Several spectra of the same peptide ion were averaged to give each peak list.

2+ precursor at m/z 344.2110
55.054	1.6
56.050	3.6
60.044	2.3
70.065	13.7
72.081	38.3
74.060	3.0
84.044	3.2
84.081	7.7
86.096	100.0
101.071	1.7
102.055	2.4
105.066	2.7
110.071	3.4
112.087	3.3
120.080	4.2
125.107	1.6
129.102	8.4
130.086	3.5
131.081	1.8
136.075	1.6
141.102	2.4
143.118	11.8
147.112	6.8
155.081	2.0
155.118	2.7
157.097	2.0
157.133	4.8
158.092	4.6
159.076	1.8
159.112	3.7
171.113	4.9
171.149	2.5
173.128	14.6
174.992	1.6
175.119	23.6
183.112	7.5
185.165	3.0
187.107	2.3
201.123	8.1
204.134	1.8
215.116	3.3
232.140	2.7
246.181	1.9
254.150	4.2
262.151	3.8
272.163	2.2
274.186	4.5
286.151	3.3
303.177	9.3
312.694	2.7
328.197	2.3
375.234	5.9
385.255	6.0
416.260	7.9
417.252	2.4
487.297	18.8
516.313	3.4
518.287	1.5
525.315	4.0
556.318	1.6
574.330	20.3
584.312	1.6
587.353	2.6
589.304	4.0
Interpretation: ISALAGR
Confidence: 0.60
Could also be: LSALAGR (0.35)
Fragment matches (first sequence): 86.10 is imm. L/I | 175.12 is y1 | 574.33 is y6 | 487.30 is y5 | 173.13 is a2 | 303.18 is y3 | 201.12 is b2 | 416.26 is y4 | 183.11 is b2-H2O | 158.09 is y1-NH3 | 254.15 is b3-H2O | 112.09 is imm. R-NH3 | 215.12 is y2-NH3 | 286.15 is y3-NH3 | 232.14 is y2 | 60.04 is imm. S | 272.16 is b3 | 131.08 is int. SA-CO | 159.08 is int. SA | 556.32 is y6-H2O

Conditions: Source organism: Escherichia coli. Precursors were fragmented using HCD.